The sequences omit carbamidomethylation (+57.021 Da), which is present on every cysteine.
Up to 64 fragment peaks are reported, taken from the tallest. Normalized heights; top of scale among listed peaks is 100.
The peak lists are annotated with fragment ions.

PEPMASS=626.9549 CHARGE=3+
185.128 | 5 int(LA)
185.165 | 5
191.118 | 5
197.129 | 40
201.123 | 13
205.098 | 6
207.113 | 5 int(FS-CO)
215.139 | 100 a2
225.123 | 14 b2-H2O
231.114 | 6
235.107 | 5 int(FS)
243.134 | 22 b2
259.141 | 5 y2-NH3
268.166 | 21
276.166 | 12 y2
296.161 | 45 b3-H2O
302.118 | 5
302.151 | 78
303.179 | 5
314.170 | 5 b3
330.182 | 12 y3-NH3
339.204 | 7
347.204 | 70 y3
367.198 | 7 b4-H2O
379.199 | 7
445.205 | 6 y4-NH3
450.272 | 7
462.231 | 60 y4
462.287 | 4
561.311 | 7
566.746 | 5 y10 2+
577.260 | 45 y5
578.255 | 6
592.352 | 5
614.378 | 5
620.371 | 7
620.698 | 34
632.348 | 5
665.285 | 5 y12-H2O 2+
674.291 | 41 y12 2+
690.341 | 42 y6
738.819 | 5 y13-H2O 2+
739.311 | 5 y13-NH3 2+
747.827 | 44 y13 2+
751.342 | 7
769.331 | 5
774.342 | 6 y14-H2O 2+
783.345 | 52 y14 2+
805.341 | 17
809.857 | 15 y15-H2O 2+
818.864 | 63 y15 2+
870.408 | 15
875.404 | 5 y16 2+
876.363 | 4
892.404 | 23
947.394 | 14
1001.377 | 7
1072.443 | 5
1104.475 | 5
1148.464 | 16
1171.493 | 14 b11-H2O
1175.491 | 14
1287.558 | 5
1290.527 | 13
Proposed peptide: ELAAFSQFASDLDDATR with a sodium ion in place of a proton (+21.982 Da) (unlocalised) [90%]

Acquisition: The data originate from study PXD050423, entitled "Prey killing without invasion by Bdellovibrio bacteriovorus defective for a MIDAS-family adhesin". Recorded for this sample: organism: Escherichia coli prey with Bdellovibrio bacteriovorus predator; strain: B. bacteriovorus HD100 Δbd0875 on E. coli S17-1; material: empty bdelloplasts enriched by Percoll gradient; genotype: predator deletion of bd0875 (MIDAS adhesin). Protein digestion was performed with trypsin. MS instrument: Q Exactive | fragmentation: HCD.